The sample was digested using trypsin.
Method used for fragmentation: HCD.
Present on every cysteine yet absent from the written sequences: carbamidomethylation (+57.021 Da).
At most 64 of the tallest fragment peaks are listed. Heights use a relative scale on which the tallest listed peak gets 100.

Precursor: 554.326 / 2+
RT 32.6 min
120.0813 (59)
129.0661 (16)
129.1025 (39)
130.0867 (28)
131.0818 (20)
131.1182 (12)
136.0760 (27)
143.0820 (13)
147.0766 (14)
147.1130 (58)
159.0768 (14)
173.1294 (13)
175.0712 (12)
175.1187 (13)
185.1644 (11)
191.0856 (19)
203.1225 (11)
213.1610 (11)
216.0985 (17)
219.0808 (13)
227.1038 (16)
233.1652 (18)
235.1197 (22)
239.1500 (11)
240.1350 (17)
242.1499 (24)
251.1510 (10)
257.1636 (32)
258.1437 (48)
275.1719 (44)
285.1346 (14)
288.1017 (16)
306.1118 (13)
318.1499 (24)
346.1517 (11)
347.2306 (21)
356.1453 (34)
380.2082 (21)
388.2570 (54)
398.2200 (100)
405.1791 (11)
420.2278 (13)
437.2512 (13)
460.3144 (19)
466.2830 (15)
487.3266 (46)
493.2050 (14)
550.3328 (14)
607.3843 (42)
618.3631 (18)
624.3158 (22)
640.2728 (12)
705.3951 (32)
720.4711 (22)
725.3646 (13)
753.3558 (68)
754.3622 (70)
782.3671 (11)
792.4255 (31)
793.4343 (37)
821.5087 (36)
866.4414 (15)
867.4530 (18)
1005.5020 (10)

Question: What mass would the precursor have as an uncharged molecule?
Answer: From (m/z − 1.00728) × 2 we get 1106.637 Da.

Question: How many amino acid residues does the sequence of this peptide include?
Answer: Its length is 10 residues.

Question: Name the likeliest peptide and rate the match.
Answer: ASQTIFLSLK
Confidence: 99%
Could also be: -

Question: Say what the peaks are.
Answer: 120.0813: immonium F; 129.1025: y1-H2O; 130.0867: y1-NH3; 131.0818: a2; 147.1130: y1; 159.0768: b2; 347.2306: y3; 460.3144: y4; 466.2830: y8-H2O^2+; 607.3843: y5; 720.4711: y6; 821.5087: y7
Likely also present: LFHPEEISSMVLQK/3 at m/z 553.29, with 275.1719: y2; 388.2570: y3; 398.2200: b3; 487.3266: y4; 618.3631: y5; 624.3158: b5; 705.3951: y6; 753.3558: b6; 792.4255: y7; 866.4414: b7